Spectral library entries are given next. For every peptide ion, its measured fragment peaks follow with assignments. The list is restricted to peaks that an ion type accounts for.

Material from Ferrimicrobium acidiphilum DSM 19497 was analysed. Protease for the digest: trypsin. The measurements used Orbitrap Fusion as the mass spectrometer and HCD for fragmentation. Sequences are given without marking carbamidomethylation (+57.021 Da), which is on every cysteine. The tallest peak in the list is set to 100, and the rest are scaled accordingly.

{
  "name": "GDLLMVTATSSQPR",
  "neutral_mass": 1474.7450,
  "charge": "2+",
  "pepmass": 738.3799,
  "peaks": [[258.144, 9, "a3"], [272.171, 12, "y2"], [286.140, 32, "b3"], [371.231, 12, "a4"], [399.225, 21, "b4"], [487.264, 16, "y4"], [530.270, 11, "b5"], [675.346, 33, "y6"], [746.380, 36, "y7"], [847.431, 100, "y8"], [946.497, 70, "y9"], [1077.538, 60, "y10"]]
}
Confidence: almost certain